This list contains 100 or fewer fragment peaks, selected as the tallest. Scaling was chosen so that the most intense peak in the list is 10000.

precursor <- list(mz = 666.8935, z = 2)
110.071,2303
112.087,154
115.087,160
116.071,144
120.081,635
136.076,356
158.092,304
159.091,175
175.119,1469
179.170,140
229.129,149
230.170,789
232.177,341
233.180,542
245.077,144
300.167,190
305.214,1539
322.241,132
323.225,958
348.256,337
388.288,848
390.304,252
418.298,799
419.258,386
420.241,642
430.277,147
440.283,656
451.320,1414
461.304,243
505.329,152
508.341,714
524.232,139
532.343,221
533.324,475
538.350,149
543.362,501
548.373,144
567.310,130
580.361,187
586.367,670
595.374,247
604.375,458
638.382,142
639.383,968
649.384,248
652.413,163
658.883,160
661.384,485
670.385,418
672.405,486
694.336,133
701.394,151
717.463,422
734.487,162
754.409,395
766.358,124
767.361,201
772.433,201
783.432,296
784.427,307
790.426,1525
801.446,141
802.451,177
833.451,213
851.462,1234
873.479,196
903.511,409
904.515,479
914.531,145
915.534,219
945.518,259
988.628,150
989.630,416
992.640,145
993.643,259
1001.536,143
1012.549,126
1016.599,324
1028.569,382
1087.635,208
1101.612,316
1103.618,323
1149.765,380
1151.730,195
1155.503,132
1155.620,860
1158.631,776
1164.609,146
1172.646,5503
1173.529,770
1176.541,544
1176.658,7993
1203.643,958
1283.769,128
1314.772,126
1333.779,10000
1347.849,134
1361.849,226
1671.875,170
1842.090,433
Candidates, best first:
1) [TMTpro]-NIEEILAAR (confidence 90%)
PTMs: a TMTpro tag on the N-terminus
Elemental formula: C52[13C]7H102N14[15N]2O18
Mass error: -0.7 ppm
Intensity explained: 15%
Bonds covered: 8 of 8
Source protein: DNL-type zinc finger (Dnlz, D3ZWJ1)
Species: Rattus norvegicus
Observed mass: 1331.772 Da
Stretches of unproven order: none
Fragment assignments:
| m/z | ion |
|---|---|
| 175.12 | y1 |
| 430.28 | y4 |
| 543.36 | y5 |
| 672.41 | y6 |
| 801.45 | y7 |
| 914.53 | y8 |
| 419.26 | b1 |
| 532.34 | b2 |
| 661.38 | b3 |
| 790.43 | b4 |
| 903.51 | b5 |
| 1016.60 | b6 |
| 1087.64 | b7 |
| 158.09 | y1-NH3 |
| 229.13 | y2-NH3 |
| 300.17 | y3-NH3 |
| 783.43 | y7-H2O |
| 784.43 | y7-NH3 |
| 112.09 | imm R-NH3 |
| 305.21 | tag ion |

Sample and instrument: The specimen is from Rattus norvegicus. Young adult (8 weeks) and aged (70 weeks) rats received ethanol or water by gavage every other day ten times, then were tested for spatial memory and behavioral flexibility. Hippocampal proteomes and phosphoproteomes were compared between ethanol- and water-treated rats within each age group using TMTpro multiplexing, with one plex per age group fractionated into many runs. Sample conditions: material: hippocampus; time: aged (70 weeks old at start); tmt mix: ethanol gavage and water gavage rats; fraction: 2. Peptides were produced with trypsin as the protease. Instrument used: Q Exactive HF.